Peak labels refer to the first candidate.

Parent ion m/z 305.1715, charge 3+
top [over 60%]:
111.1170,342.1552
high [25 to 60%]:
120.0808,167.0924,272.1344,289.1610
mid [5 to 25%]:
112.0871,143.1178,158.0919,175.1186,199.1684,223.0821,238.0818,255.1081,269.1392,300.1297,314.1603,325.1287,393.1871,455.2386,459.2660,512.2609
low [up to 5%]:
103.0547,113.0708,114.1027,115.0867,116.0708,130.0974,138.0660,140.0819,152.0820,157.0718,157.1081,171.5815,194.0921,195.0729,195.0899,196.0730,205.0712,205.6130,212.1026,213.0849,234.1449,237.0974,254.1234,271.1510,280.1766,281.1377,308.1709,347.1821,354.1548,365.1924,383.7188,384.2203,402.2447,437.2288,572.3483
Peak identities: {"175.1186": "y1 +R", "289.1610": "y2 +N", "402.2447": "y3 +I", "459.2660": "y4 +G", "572.3483": "y5 +I", "383.7188": "y6++ +H(+57.02)", "342.1552": "b2 +FH(+57.02)", "171.5815": "b2++", "455.2386": "b3 +I", "512.2609": "b4 +G", "157.1081": "y1-H2O", "158.0919": "y1-NH3", "271.1510": "y2-H2O", "272.1344": "y2-NH3", "437.2288": "b3-H2O", "314.1603": "a2", "280.1766": "internal H(+57.02)I-CO", "308.1709": "internal H(+57.02)I", "365.1924": "internal H(+57.02)IG", "112.0871": "immonium R-NH3", "120.0808": "immonium F"}
Candidate: FH(+57.02)IGINR 70%; FH(+57.02)LGINR 15%
Precursor neutral mass: 912.493 Da

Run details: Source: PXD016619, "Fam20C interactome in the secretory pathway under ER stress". Taxonomy: Homo sapiens. Sample conditions: strain: HepG2; material: cells; genotype: FLAG-tagged Fam20C overexpression; extract: anti-FLAG immunoprecipitation, in-gel digest. enzyme=trypsin. Which instrument and fragmentation? Q Exactive and HCD.